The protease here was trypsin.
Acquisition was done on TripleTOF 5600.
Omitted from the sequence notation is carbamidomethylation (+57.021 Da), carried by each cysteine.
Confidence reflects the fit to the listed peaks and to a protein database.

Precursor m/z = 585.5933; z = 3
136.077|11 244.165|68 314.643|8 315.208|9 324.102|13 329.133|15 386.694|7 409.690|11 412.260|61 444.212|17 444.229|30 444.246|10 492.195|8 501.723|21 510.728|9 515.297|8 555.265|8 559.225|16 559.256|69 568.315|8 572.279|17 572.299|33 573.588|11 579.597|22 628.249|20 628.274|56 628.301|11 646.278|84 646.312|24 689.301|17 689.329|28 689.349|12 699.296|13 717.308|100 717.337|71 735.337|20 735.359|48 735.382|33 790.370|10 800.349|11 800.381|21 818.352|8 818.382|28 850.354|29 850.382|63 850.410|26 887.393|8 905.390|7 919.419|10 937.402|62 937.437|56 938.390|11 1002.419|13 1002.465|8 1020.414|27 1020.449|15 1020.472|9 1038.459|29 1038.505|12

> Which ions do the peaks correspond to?
| m/z | ion |
|---|---|
| 244.165 | y2 |
| 315.208 | y3 |
| 412.260 | y4 |
| 572.279 | y5 |
| 735.359 | y6 |
| 850.382 | y7 |
| 937.402 | y8 |
| 1038.459 | y9 |
| 444.212 | b4 |
| 559.256 | b5 |
| 646.278 | b6 |
| 717.308 | b7 |
| 818.352 | b8 |
| 409.690 | b8 2+ |
| 905.390 | b9 |
| 1020.414 | b10 |
| 555.265 | y5-NH3 |
| 1020.449 | y9-H2O |
| 510.728 | y9-H2O 2+ |
| 628.274 | b6-H2O |
| 314.643 | b6-H2O 2+ |
| 699.296 | b7-H2O |
| 800.349 | b8-H2O |
| 887.393 | b9-H2O |
| 1002.419 | b10-H2O |
| 790.370 | a8 |
| 579.597 | precursor-H2O 3+ |
| 324.102 | int. YC |
| 492.195 | int. YCPA |
| 136.077 | Y immonium |

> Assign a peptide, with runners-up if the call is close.
  RTADDSATSDYCPAPK | 99%

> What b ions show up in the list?
b4, b5, b6, b7, b8, b9 and b10.